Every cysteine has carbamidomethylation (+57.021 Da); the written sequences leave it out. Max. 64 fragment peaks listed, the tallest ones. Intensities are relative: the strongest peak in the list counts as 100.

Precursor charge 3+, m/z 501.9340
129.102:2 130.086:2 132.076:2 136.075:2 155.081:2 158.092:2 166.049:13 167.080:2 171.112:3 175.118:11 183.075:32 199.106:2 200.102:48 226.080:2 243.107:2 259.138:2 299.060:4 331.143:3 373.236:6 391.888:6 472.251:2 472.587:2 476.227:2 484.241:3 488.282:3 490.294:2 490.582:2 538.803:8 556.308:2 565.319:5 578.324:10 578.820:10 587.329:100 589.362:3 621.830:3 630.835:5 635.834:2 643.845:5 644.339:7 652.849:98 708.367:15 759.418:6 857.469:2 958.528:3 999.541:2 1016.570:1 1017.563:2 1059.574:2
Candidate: AQMPTTERVTLTR (99%)
Modifications: none; Elemental formula: C62H110N20O21S; Theoretical neutral mass: 1502.7875 Da; Error: -4.9 ppm; Explained intensity: 84%; Bond coverage: 8 of 12; Protein match: Caspase-1 (CASP1, P29466); Organism: Homo sapiens; Observed mass: 1502.780 Da
Marked peaks: y1-NH3 = 158.092, int. PT-CO = 171.112, y1 = 175.118, b2-NH3 = 183.075, int. PT = 199.106, b2 = 200.102, y2-NH3 = 259.138, b3 = 331.143, y6++ = 373.236, y10+++ = 391.888, y8++ = 488.282, y4 = 490.294, y9++ = 538.803, y10-H2O++ = 578.324, y10-NH3++ = 578.820, y10++ = 587.329, y5 = 589.362, y11-H2O++ = 643.845, y11-NH3++ = 644.339, y11++ = 652.849, y12-NH3++ = 708.367, y8-NH3 = 958.528, y9-NH3 = 1059.574

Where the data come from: Sample organism: Homo sapiens. The protein sample was treated with trypsin for digestion. Peptide fragmentation: HCD.